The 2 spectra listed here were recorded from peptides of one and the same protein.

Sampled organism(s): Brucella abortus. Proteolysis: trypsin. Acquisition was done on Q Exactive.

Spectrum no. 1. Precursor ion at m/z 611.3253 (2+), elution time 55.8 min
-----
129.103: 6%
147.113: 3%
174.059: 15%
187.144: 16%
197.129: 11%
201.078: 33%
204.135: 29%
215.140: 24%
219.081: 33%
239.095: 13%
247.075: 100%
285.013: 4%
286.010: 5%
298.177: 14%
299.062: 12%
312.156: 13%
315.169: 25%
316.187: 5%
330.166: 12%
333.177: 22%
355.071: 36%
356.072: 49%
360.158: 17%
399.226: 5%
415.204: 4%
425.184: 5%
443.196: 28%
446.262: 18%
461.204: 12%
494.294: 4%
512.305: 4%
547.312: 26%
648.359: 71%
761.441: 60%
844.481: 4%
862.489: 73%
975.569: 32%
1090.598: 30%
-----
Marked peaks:
- y1-18, 129.10
- y1, 147.11
- LT-28 internal, 187.14
- LT-18 internal, 197.13
- y2, 204.14
- LT internal, 215.14
- a2, 219.08
- b2, 247.08
- TIT-18 internal, 298.18
- DLT-18 internal, 312.16
- y3-18, 315.17
- TIT internal, 316.19
- DLT internal, 330.17
- y3, 333.18
- b3, 360.16
- b4-18, 443.20
- y4, 446.26
- b4, 461.20
- y5, 547.31
- y6, 648.36
- y7, 761.44
- y8-18, 844.48
- y8, 862.49
- y9, 975.57
- y10, 1090.60
Best hit: MDLTITTLEGK
Estimated confidence: secure
Lower-ranked matches: -

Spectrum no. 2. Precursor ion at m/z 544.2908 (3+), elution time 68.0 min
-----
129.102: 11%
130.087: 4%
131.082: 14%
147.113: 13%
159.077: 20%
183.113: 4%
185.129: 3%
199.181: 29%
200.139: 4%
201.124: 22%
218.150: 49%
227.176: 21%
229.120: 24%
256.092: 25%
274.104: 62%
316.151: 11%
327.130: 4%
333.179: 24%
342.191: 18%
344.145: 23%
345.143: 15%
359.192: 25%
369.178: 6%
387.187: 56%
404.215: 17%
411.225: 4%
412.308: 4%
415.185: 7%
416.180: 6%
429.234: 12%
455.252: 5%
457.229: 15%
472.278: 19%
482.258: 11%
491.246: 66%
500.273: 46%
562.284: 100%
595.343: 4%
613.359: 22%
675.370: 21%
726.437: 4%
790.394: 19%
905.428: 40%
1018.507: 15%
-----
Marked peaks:
- y1-18, 129.10
- y1-17, 130.09
- a2, 131.08
- y1, 147.11
- b2, 159.08
- LA internal, 185.13
- LI-28 internal, 199.18
- y2-18, 200.14
- y2-17, 201.12
- y2, 218.15
- LI internal, 227.18
- DL internal, 229.12
- b3-18, 256.09
- b3, 274.10
- y3-17, 316.15
- y3, 333.18
- IDD internal, 344.15
- ASAD internal, 345.14
- a4, 359.19
- b4-18, 369.18
- b4, 387.19
- y4, 404.22
- DDLA internal, 415.19
- SDLI internal, 429.23
- IIDD internal, 457.23
- a5, 472.28
- b5-18, 482.26
- y5, 491.25
- b5, 500.27
- y6, 562.28
- b6-18, 595.34
- b6, 613.36
- y7, 675.37
- b7, 726.44
- y8, 790.39
- y9, 905.43
- y10, 1018.51
Best hit: ASDLIIIDDLASADAK
Estimated confidence: secure
Lower-ranked matches: -

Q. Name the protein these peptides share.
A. Large ribosomal subunit protein uL4 (rplD, Q57CQ9).

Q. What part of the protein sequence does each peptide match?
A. MDLTITTLEGK (1-11), ASDLIIIDDLASADAK (119-134).

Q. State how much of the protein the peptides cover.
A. Sequence coverage: 27/206 residues, 13%.